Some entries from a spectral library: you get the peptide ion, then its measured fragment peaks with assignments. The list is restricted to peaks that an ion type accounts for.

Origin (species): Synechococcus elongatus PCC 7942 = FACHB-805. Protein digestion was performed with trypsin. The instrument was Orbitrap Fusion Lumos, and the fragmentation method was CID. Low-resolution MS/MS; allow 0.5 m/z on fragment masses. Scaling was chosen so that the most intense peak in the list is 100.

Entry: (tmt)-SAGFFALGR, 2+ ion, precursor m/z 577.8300
#1 [317.2 26] "b1"
#2 [328.3 14] "y3-NH3"
#3 [370.3 13] "b2-H2O"
#4 [388.2 21] "b2"
#5 [563.5 27] "y5"
#6 [569.0 100] "precursor-H2O++"
#7 [592.4 41] "b4"
#8 [593.4 13] "b4 isotope"
#9 [710.5 26] "y6"
#10 [711.5 11] "y6 isotope"
#11 [739.5 49] "b5"
#12 [740.4 16] "b5 isotope"
#13 [767.5 27] "y7"
#14 [768.4 16] "y7 isotope"
#15 [810.5 94] "b6"
#16 [811.5 32] "b6 isotope"
#17 [838.5 32] "y8"
#18 [839.6 13] "y8 isotope"
#19 [923.5 44] "b7"
#20 [924.6 17] "b7 isotope"
#21 [980.6 31] "b8"
#22 [981.7 18] "b8 isotope"
Confidence: firm, 99%

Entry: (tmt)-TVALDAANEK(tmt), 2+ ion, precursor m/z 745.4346
#1 [331.2 14] "b1"
#2 [376.2 19] "y1"
#3 [430.2 24] "b2"
#4 [501.3 31] "b3"
#5 [502.3 11] "b3 isotope"
#6 [505.3 8] "y2"
#7 [614.4 25] "b4"
#8 [619.3 12] "y3"
#9 [673.4 7] "y4-NH3"
#10 [690.4 21] "y4"
#11 [729.4 100] "b5"
#12 [730.5 36] "b5 isotope"
#13 [736.6 73] "precursor-H2O++"
#14 [761.4 63] "y5"
#15 [762.4 23] "y5 isotope"
#16 [800.6 13] "b6"
#17 [871.5 13] "b7"
#18 [876.4 26] "y6"
#19 [877.5 15] "y6 isotope"
#20 [989.6 22] "y7"
#21 [1060.5 20] "y8"
#22 [1061.6 8] "y8 isotope"
#23 [1114.6 11] "b9"
#24 [1159.5 11] "y9"
#25 [1160.7 7] "y9 isotope"
Confidence: firm, 99%

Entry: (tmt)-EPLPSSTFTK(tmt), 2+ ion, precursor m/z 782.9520
#1 [331.2 23] "a1"
#2 [359.2 65] "b1"
#3 [360.2 11] "b1 isotope"
#4 [376.3 13] "y1"
#5 [456.3 9] "b2"
#6 [477.3 19] "y2"
#7 [498.7 8] "y7++"
#8 [541.3 18] "a3"
#9 [569.3 41] "b3"
#10 [570.4 8] "b3 isotope"
#11 [603.9 7] "y9++"
#12 [624.3 13] "y3"
#13 [666.4 14] "b4"
#14 [725.4 9] "y4"
#15 [753.5 7] "b5"
#16 [773.8 26] "precursor-H2O++"
#17 [812.5 10] "y5"
#18 [899.5 18] "y6"
#19 [900.5 6] "y6 isotope"
#20 [996.5 67] "y7"
#21 [997.6 29] "y7 isotope"
#22 [1206.7 100] "y9"
#23 [1207.6 61] "y9 isotope"
Confidence: firm, 99%